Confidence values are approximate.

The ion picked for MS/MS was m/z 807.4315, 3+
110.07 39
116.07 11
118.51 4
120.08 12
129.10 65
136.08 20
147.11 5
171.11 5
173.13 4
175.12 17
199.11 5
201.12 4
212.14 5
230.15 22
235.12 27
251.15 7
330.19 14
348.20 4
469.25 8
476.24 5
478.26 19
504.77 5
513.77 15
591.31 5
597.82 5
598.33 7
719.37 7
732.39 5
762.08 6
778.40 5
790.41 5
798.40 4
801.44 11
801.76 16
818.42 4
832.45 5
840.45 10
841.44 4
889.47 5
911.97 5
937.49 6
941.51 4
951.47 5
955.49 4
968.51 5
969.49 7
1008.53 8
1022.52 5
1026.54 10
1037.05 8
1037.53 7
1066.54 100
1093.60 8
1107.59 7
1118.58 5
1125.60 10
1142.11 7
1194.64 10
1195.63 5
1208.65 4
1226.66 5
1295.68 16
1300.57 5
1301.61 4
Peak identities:
- 110.07: imm(H)
- 116.07: y1
- 171.11: int. AV
- 173.13: int. VT-CO
- 199.11: y2-H2O
- 201.12: int. VT
- 212.14: int. TK-H2O
- 230.15: int. TK
- 235.12: b2
- 251.15: int. LH
- 330.19: b3-H2O
- 348.20: b3
- 469.25: b8-H2O²⁺
- 476.24: y8-H2O²⁺
- 478.26: b8²⁺
- 504.77: b9-H2O²⁺
- 513.77: b9²⁺
- 597.82: y10²⁺
- 801.44: precursor-H2O³⁺
- 801.76: precursor-NH3³⁺
- 840.45: y7
- 911.97: y16²⁺
- 937.49: b8-H2O
- 951.47: y8-H2O
- 955.49: b8
- 968.51: y17²⁺
- 969.49: y8
- 1008.53: b9-H2O
- 1026.54: b9
- 1037.05: y18²⁺
- 1066.54: y9
- 1093.60: y19²⁺
- 1107.59: b10-H2O
- 1125.60: b10
- 1142.11: y20²⁺
- 1194.64: y10
- 1208.65: b11-H2O
- 1226.66: b11
- 1295.68: y11
Proposed peptides:
* HPLHLLEDAVTKPELRPC[Carbamidomethyl]PTP	secure
Calculated monoisotopic mass: 2419.2682 Da
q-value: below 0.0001
Source protein: Agrin (AGRN, O00468)
Location: 2048-2068
Order not shown by the fragments: L6-D8, L15-T20

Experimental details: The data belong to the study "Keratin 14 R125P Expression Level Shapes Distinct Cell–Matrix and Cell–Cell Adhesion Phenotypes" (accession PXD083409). Taxon: Homo sapiens. Sample conditions: material: integrin adhesion complexes from keratinocytes; time: 72 h culture; extract: DTBP-crosslinked integrin adhesion complex isolation, in-gel trypsin digestion. The protease used was trypsin. MS instrument: Q Exactive HF.